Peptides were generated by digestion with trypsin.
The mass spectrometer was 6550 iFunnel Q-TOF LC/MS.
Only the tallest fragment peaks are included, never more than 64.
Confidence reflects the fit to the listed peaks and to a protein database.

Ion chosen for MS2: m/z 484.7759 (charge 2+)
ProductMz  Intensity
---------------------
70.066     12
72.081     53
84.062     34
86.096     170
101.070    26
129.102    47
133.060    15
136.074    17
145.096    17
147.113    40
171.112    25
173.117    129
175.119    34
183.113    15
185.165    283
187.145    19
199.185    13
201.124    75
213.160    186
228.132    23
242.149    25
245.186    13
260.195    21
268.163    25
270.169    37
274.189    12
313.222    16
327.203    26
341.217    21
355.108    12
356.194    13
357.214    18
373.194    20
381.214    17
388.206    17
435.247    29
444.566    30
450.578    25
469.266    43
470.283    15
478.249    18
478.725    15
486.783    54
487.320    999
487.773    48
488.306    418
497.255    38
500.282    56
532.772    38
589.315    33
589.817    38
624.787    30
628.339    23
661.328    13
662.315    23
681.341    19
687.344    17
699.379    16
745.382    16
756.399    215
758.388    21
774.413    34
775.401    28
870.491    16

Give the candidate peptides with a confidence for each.
VIGAQPEVR
Estimated confidence: confident
Other candidates: -

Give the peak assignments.
70.066 is imm. P | 72.081 is imm. V | 86.096 is imm. L/I | 101.070 is imm. Q | 175.119 is y1 | 185.165 is a2 | 213.160 is b2 | 242.149 is int(IGA) | 274.189 is y2 | 313.222 is a4 | 341.217 is b4 | 435.247 is y8++ | 500.282 is y4 | 628.339 is y5 | 699.379 is y6 | 756.399 is y7

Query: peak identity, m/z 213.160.
The m/z 213.160 peak is b2, meaning the first 2 residues (VI), charge 1+.

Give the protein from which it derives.
MxaK protein involved in methanol oxidation (mxaK, G4SV04), residues 52 to 60.